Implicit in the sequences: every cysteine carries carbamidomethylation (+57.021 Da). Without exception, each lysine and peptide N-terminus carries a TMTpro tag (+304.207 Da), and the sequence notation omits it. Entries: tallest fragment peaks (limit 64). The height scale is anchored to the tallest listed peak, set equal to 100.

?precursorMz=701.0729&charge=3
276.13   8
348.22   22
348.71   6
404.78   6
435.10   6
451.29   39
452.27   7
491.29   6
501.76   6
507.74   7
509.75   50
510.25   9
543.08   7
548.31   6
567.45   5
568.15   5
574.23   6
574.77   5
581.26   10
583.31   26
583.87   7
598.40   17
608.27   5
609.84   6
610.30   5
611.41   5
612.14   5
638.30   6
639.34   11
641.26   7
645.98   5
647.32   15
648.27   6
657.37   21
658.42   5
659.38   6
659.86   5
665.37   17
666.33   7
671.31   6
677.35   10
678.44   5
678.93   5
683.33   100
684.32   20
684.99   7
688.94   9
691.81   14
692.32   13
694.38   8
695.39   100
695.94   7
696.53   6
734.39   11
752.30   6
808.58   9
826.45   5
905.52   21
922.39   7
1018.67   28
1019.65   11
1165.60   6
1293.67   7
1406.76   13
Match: SVGWGNIFQLPFK - 0.99
Modifications: only the fixed ones
Elemental formula: C89[13C]14H155N19[15N]4O23
Theoretical neutral mass: 2100.2017 Da
Mass error: -2.3 ppm
Bonds covered: 10 of 12
Order taken from the database: S1-V2, G5-N6
Labelled peaks: {"y3^2": 348.22, "y4^2": 404.78, "y1": 451.29, "y1 isotope": 452.27, "b2": 491.29, "b7^2": 509.75, "b3": 548.31, "y2-NH3": 581.26, "b8^2": 583.31, "y2": 598.40, "b9-H2O^2": 638.30, "b9^2": 647.32, "y3-H2O": 677.35, "b4": 734.39, "y4": 808.58, "b6": 905.52, "b7": 1018.67, "b7 isotope": 1019.65, "b8": 1165.60, "b9": 1293.67, "b10": 1406.76}

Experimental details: In terms of species, the sample is from Homo sapiens. Recorded for this sample: strain: Ramos; material: cells; extract: streptavidin enrichment of probe-labelled proteins (protein-directed ABPP); method: TMT multiplex, MS3, Orbitrap; multiplexed conditions: DMSO or competitors FWG-1A, FWG-1B, FWG-2A, FWG-2B (50 µM, 3 h) followed by alkyne probes FWG-3A, FWG-3B, FWG-4A, FWG-4B (10 µM, 1 h); fraction: 03. Protease: trypsin. Fragmentation | CID. Fragment tolerance: 0.5 m/z.